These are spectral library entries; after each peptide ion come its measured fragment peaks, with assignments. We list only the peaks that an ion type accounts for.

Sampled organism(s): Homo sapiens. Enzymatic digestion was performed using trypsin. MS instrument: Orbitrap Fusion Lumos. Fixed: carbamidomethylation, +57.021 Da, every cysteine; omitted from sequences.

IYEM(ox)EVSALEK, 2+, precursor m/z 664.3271
249.160=100 = a2
136.076=69 = Imm-Y
1051.496=50 = y9
547.308=41 = y5
987.498=37 = y9-CH4SO
775.418=36 = y7
277.155=33 = b2
922.461=30 = y8
646.384=24 = y6
1214.564=20 = y10
858.453=16 = y8-CH4SO
460.276=15 = y4
607.787=14 = y10²⁺
265.119=13 = internal YE-CO
276.156=13 = y2
129.102=12 = y1-H2O
147.112=12 = y1
258.145=12 = y2-H2O
277.086=10 = internal EM(ox)
259.074=10 = internal EM(ox)-H2O
293.114=10 = internal YE
389.242=10 = y3
1033.498=8 = y9-H2O
130.087=7 = y1-NH3
406.194=6 = b3
632.329=6 = p-CH4SO²⁺
102.055=5 = Imm-E
505.198=5 = internal EM(ox)EV
376.153=5 = internal M(ox)EV
757.415=4 = y7-H2O
How sure: 99%

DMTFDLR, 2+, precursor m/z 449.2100
288.203=100 = y2
219.080=69 = a2
651.346=66 = y5
550.301=21 = y4
175.120=19 = y1
120.081=17 = Imm-F
403.230=16 = y3
247.076=13 = b2
104.053=8 = Imm-M
271.176=6 = y2-NH3
326.176=5 = y5²⁺
How sure: 98%